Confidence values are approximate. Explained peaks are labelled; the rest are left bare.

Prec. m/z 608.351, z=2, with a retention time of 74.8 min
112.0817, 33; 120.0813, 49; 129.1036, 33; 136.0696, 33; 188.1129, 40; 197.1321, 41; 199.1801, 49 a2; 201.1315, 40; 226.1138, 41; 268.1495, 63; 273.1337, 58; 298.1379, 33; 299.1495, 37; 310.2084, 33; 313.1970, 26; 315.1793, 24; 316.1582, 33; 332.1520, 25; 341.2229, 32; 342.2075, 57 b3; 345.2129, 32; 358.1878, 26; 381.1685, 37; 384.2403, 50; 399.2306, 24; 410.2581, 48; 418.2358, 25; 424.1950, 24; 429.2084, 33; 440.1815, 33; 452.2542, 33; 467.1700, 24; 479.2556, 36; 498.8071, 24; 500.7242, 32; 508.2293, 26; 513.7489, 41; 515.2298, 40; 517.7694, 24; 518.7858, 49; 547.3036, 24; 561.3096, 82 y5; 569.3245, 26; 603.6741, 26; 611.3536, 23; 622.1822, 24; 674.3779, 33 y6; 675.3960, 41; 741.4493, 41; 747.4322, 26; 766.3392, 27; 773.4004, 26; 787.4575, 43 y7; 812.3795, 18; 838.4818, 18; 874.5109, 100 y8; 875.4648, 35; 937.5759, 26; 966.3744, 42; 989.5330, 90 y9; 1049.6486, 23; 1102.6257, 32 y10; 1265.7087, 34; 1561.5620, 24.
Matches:
#1 LLDSLLTAVRD (99%)
Share of listed intensity explained: 21% | Backbone bonds with an ion: 6 of 10 | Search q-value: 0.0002 | Protein: Predicted flavoprotein (Cgl2914, Q8NLM7) | Location: 171-181 | Organism: Corynebacterium glutamicum | Stretches of unproven order: T7-D11

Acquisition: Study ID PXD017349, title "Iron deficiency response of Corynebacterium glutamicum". The origin of the sample is Corynebacterium glutamicum ATCC 13032. The sample: strain: ATCC 13032; genotype: wild type; material: cells; medium: glucose minimal medium; time: late exponential phase; treatment: regular iron; dose: 36 µM iron. Cleaved with trypsin. The instrument used was TripleTOF 6600.